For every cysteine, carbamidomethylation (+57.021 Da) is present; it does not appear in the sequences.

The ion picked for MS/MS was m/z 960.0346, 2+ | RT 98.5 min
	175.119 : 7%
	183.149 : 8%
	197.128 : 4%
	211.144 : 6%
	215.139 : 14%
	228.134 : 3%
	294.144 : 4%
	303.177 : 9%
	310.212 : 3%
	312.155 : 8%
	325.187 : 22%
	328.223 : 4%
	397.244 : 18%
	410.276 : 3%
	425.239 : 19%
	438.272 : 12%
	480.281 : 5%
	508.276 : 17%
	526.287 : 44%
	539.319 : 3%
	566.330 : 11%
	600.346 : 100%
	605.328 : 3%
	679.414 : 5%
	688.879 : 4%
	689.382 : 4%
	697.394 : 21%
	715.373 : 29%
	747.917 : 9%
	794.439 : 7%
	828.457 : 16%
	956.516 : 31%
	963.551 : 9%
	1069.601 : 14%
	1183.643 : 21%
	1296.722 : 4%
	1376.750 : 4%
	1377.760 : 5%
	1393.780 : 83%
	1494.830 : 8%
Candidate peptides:
* (pyro)-QSLLTPLNLQIDPSIQR [near certain]
Modified residues: cyclisation to pyroglutamate on the N-terminus; Monoisotopic mass: 1918.0524 Da; Intensity explained: 97%; Precursor neutral mass: 1918.055 Da; Stretches of unproven order: Q1-L3, P13-I15
Ions assigned:
  175.119 y1 +R
  303.177 y2 +Q
  600.346 y5 +PSI
  715.373 y6 +D
  828.457 y7 +I
  956.516 y8 +Q
  1069.601 y9 +L
  1183.643 y10 +N
  1296.722 y11 +L
  1393.780 y12 +P
  697.394 y12^2
  1494.830 y13 +T
  747.917 y13^2
  312.155 b3 +(pyro)-QSL
  425.239 b4 +L
  526.287 b5 +T
  963.551 b9
  1376.750 y12-17
  688.879 y12-17^2
  294.144 b3-18
  508.276 b5-18
  605.328 b6-18
  397.244 a4
  183.149 int PL-28
  197.128 int LT-18
  211.144 int PL
  215.139 int LT
  228.134 int LN
  310.212 int LLT-18
  325.187 int PLN
  328.223 int LLT
  438.272 int PLNL
  566.330 int PLNLQ
  679.414 int PLNLQI
  689.382 y12-17^2 iso1
  1377.760 y12-17 iso1

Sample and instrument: The sample is from Homo sapiens. The sample: material: saliva; clinical group: healthy; fraction: 7. These are HCD spectra.